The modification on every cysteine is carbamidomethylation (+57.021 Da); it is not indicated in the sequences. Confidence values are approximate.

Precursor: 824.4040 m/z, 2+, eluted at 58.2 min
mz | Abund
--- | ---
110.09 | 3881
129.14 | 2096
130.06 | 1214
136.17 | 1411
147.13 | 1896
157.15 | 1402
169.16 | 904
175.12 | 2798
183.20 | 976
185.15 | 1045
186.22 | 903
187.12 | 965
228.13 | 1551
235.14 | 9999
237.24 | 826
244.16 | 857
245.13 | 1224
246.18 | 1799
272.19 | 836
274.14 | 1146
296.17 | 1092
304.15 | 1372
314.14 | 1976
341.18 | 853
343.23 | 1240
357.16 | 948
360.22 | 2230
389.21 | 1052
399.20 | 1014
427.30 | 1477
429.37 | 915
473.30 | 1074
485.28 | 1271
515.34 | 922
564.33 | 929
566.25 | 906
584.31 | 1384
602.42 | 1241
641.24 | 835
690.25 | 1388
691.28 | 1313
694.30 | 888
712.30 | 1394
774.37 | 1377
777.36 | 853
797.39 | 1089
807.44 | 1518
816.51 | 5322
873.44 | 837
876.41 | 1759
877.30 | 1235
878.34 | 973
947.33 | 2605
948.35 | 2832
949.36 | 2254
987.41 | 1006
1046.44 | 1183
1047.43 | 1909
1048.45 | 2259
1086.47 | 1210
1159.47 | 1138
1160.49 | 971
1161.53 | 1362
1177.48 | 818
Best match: VGACTLVAADAETVDR (confidence 99%)
Calculated mass: 1646.7934 Da; Error: +0.0 ppm; Intensity explained: 24%; Bonds covered: 8 of 15; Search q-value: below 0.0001; Measured neutral mass: 1646.793 Da
Identified fragments: [(129.14, "a2"), (157.15, "b2 or y1-H2O"), (175.12, "y1"), (228.13, "b3"), (360.22, "a4"), (389.21, "y3"), (584.31, "b6-H2O"), (602.42, "b6"), (690.25, "y6"), (876.41, "y8"), (877.30, "y8 M+1"), (947.33, "y9"), (1046.44, "y10"), (1159.47, "y11"), (1160.49, "y11 M+1")]

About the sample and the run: Source species: Salmonella phage SPN3US. The sample: material: cells; medium: M9CA medium with glucose. The peptides result from digestion with trypsin. Measured on Orbitrap Fusion Lumos. Fragment masses are of low resolution, good to about 0.5 m/z.